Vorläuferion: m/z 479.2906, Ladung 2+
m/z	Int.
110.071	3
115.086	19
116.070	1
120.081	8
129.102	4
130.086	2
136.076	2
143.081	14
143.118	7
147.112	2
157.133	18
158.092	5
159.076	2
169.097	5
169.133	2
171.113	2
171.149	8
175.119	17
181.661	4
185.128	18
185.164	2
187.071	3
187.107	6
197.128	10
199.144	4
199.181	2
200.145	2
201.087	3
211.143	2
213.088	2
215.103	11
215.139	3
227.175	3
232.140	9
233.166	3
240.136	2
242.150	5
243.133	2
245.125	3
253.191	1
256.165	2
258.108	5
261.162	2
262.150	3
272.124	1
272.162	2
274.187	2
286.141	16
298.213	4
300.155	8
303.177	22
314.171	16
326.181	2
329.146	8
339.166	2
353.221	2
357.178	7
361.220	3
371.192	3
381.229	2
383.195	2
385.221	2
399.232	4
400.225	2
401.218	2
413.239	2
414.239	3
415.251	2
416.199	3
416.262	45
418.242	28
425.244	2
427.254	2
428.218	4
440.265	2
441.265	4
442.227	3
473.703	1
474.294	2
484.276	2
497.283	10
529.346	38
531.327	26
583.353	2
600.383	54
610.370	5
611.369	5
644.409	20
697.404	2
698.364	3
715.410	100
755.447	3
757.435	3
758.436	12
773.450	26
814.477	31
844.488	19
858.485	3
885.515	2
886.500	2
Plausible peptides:
- LAELLGVSR (confidence 99%)
Mods: none; Formula: C42H76N12O13; Calculated mass: 956.5655 Da; Error: +1.2 ppm; Cleavages seen: 8 of 8; Species: Mycobacterium tuberculosis
Peaks accounted for:
157.133	a2
158.092	y1-NH3
175.119	y1
185.128	b2
245.125	y2-NH3
262.150	y2
314.171	b3
361.220	y3
400.225	y4-H2O
401.218	y4-NH3
413.239	internal ELLG
414.239	y8-NH3++
418.242	y4
427.254	b4
531.327	y5
644.409	y6
755.447	y7-H2O
773.450	y7
844.488	y8

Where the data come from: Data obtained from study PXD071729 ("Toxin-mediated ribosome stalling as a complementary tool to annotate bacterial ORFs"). This one is from Mycobacterium tuberculosis H37Rv. The digesting enzyme was trypsin. Run on Orbitrap Eclipse.